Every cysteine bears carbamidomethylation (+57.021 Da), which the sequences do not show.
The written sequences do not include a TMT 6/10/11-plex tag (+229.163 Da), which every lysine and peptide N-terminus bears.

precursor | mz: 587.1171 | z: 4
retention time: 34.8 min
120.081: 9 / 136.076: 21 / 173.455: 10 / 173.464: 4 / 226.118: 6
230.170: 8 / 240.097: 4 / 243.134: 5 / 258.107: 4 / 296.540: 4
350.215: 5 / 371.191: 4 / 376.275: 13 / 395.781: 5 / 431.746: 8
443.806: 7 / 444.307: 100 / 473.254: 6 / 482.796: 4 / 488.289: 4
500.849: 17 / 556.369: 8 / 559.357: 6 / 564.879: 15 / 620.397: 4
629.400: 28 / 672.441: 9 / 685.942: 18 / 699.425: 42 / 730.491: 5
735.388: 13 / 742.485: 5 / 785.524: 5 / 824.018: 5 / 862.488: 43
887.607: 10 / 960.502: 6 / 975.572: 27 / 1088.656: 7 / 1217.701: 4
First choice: DQLIYLLEQLPGKK
Confidence: near certain, 99%
Modified residues: only the fixed ones
Mass error: +2.3 ppm
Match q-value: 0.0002
Protein match: Vacuolar protein sorting-associated protein 33B (VPS33B, Q9H267)
Protein's organism: Homo sapiens
Order taken from the database: D1-Q2, G12-K13
Annotation: [(136.076, "imm Y"), (230.170, "whole tag"), (240.097, "internal EQ-H2O"), (243.134, "internal LE"), (258.107, "internal EQ"), (296.540, "y4+++"), (371.191, "internal LEQ"), (376.275, "y1"), (395.781, "y3++"), (444.307, "y4++"), (473.254, "b2"), (500.849, "y5++"), (556.369, "y6-NH3++"), (564.879, "y6++"), (620.397, "y7-H2O++"), (629.400, "y7++"), (685.942, "y8++"), (699.425, "b4"), (742.485, "y9++"), (824.018, "y10++"), (862.488, "b5"), (887.607, "y4"), (975.572, "b6"), (1088.656, "b7"), (1217.701, "b8")]

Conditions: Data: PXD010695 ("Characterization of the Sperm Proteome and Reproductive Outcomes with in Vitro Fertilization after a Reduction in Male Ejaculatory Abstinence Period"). Sample: Homo sapiens. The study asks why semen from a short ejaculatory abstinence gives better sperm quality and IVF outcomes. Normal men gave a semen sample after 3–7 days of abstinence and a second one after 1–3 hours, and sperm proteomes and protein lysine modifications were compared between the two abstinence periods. Experimental condition: material: sperm from semen; clinical group: normal. The digest was prepared with trypsin. Acquired on Orbitrap Fusion with HCD.